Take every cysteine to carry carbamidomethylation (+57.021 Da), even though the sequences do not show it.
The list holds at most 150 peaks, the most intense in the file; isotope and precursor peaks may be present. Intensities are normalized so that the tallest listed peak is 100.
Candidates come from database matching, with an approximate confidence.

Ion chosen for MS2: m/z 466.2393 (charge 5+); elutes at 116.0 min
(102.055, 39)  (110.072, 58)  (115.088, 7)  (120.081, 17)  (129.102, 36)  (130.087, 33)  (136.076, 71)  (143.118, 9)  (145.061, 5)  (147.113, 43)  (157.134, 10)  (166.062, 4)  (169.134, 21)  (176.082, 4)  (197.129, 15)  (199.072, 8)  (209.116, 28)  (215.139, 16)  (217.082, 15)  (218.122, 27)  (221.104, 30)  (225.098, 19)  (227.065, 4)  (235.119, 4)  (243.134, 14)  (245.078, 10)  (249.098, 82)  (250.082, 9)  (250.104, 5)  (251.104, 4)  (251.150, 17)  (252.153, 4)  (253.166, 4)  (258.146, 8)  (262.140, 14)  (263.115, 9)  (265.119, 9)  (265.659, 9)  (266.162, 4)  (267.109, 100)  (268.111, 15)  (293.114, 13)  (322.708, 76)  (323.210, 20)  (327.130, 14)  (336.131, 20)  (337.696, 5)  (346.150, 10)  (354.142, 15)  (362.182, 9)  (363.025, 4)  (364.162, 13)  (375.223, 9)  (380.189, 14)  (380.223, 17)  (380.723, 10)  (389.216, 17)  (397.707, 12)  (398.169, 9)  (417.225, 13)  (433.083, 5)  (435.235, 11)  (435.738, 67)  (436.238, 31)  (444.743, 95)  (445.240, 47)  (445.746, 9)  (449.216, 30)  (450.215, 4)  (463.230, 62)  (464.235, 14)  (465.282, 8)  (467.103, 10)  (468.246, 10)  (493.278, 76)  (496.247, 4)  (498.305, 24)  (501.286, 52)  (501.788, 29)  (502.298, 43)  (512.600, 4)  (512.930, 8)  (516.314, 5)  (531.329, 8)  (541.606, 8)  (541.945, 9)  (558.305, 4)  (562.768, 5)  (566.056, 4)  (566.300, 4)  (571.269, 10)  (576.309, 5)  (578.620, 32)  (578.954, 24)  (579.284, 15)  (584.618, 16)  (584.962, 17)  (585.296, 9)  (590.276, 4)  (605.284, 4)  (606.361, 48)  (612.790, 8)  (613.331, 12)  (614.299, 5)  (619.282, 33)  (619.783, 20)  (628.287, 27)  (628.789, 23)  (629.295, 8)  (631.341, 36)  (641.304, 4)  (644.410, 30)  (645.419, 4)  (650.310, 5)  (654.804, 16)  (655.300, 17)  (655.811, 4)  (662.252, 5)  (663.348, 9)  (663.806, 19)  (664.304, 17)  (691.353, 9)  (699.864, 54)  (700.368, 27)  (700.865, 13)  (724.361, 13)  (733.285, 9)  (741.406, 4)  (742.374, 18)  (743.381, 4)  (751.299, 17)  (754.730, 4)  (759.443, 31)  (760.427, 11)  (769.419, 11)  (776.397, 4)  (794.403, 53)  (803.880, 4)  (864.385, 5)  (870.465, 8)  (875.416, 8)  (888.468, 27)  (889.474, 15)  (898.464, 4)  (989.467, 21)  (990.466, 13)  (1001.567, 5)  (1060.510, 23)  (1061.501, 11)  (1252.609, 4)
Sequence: EHPVIESHPDNALEDLRLDK (0.99)
Explained intensity: 60%
Bond coverage: 17 of 19
Neutral mass: 2326.160 Da
Residues the ladder does not order: E1-H2, P9-D10
Peak annotations: [(267.109, "b(2)"), (444.743, "y(7)(2+)"), (249.098, "b(2)-H2O"), (322.708, "y(5)(2+)"), (435.738, "y(7)-H2O(2+)"), (463.230, "b(4)"), (110.072, "imm. H"), (699.864, "y(12)(2+)"), (501.286, "y(8)(2+)"), (147.113, "y(1)"), (102.055, "a(1)"), (129.102, "y(1)-H2O"), (619.282, "b(11)-H2O(2+)"), (130.087, "y(1)-NH3"), (436.238, "y(7)-H2O(2+) M+1"), (759.443, "y(6)"), (644.410, "y(5)"), (501.788, "y(8)(2+) M+1"), (700.368, "y(12)(2+) M+1"), (628.287, "b(11)(2+)"), (888.468, "y(7)"), (498.305, "internal-DLRL"), (628.789, "b(11)(2+) M+1"), (169.134, "internal-PV-CO"), (336.131, "internal-ESH-H2O"), (323.210, "y(5)(2+) M+1"), (619.783, "b(11)-H2O(2+) M+1"), (225.098, "internal-SH"), (663.806, "b(12)(2+)"), (664.304, "b(12)(2+) M+1"), (380.223, "y(6)(2+)"), (655.300, "b(12)-NH3(2+)"), (215.139, "internal-IE-CO"), (584.618, "y(15)(3+)"), (654.804, "b(12)-H2O(2+)"), (354.142, "internal-ESH"), (197.129, "internal-PV"), (268.111, "b(2) M+1"), (217.082, "internal-ES"), (889.474, "y(7) M+1"), (327.130, "internal-PDN"), (243.134, "internal-IE"), (464.235, "b(4) M+1"), (262.140, "y(2)"), (364.162, "b(3)"), (700.865, "y(12)(2+) M+2"), (435.235, "a(4)"), (346.150, "b(3)-H2O"), (571.269, "b(10)(2+)"), (245.078, "internal-ED"), (380.723, "y(6)(2+) M+1"), (663.348, "internal-PVIESH"), (541.945, "y(14)(3+) M+1"), (375.223, "y(3)"), (691.353, "y(12)-NH3(2+)"), (398.169, "internal-PDNA"), (531.329, "y(4)"), (870.465, "y(7)-H2O"), (541.606, "y(14)(3+)"), (199.072, "internal-ES-H2O"), (512.930, "y(13)(3+) M+1"), (629.295, "b(11)(2+) M+2"), (1001.567, "y(8)"), (576.309, "b(5)"), (250.104, "b(2)-H2O M+1"), (558.305, "b(5)-H2O"), (512.600, "y(13)(3+)"), (235.119, "internal-HP"), (645.419, "y(5) M+1"), (776.397, "p(3+)"), (227.065, "internal-ED-H2O")]

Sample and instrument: The sample material stems from Homo sapiens. Experimental condition: method: Q Exactive, LC-MS/MS. Protein digestion was performed with trypsin. Peptides were fragmented with HCD.